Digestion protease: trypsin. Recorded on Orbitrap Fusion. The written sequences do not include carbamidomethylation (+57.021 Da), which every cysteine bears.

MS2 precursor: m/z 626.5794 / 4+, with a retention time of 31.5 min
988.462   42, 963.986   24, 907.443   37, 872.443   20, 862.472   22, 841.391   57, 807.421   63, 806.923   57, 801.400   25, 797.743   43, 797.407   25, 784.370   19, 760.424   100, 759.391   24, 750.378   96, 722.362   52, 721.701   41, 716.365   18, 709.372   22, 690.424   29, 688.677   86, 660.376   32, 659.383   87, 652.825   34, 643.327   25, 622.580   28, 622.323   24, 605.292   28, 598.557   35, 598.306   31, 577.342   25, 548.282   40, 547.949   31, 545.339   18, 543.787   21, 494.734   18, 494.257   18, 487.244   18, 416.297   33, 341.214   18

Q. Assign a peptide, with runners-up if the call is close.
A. INIVHIGDSHIQGDLMTNEIRK
P(correct): 99%

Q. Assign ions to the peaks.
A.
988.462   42 ?, 963.986   24 y17²⁺, 907.443   37 y16²⁺, 872.443   20 b16²⁺, 862.472   22 b8, 841.391   57 ?, 807.421   63 b15²⁺+i, 806.923   57 b15²⁺, 801.400   25 ?, 797.743   43 y21³⁺+i, 797.407   25 y21³⁺, 784.370   19 ?, 760.424   100 y6, 759.391   24 y20³⁺, 750.378   96 b14²⁺, 722.362   52 ?, 721.701   41 y19³⁺, 716.365   18 ?, 709.372   22 y12²⁺, 690.424   29 b6, 688.677   86 y18³⁺, 660.376   32 ?, 659.383   87 y5, 652.825   34 y11²⁺, 643.327   25 ?, 622.580   28 ?, 622.323   24 parent-NH3⁴⁺, 605.292   28 y16³⁺, 598.557   35 y21⁴⁺+i, 598.306   31 y21⁴⁺, 577.342   25 b5, 548.282   40 y14³⁺+i, 547.949   31 y14³⁺, 545.339   18 y4, 543.787   21 b10²⁺, 494.734   18 ?, 494.257   18 y8-NH3²⁺, 487.244   18 ?, 416.297   33 y3, 341.214   18 b3